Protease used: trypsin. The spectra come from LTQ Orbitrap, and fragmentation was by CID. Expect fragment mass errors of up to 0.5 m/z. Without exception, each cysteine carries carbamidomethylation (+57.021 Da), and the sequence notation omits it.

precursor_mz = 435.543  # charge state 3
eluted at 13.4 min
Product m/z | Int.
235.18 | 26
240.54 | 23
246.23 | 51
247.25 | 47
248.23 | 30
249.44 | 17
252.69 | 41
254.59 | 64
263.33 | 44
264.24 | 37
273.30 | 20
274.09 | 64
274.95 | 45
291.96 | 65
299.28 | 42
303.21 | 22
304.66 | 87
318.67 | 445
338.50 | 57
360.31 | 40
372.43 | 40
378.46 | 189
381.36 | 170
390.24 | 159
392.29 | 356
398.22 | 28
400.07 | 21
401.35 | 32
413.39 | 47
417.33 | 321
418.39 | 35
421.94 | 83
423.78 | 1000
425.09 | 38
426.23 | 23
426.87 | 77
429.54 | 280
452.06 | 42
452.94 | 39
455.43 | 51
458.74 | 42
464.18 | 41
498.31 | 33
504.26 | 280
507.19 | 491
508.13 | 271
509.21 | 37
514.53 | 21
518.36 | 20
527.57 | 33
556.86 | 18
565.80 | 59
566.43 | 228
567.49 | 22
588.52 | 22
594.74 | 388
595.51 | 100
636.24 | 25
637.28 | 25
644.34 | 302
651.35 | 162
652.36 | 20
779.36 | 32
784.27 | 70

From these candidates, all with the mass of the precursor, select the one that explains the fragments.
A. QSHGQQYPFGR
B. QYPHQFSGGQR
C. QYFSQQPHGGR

The answer is B. Matched b and y fragment ions: 3 for A, 15 for B and 9 for C.

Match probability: 0.99
What each peak is: 507.19: y9(2+) | 318.67: b5-H2O(2+) | 392.29: b6-H2O(2+) | 417.33: y4 | 429.54: precursor-H2O(3+) | 504.26: y5 | 381.36: y7-H2O(2+) | 651.35: y6 | 390.24: y7(2+) | 360.31: y3 | 418.39: y4 13C | 779.36: y7 | 303.21: y2 | 652.36: y6 13C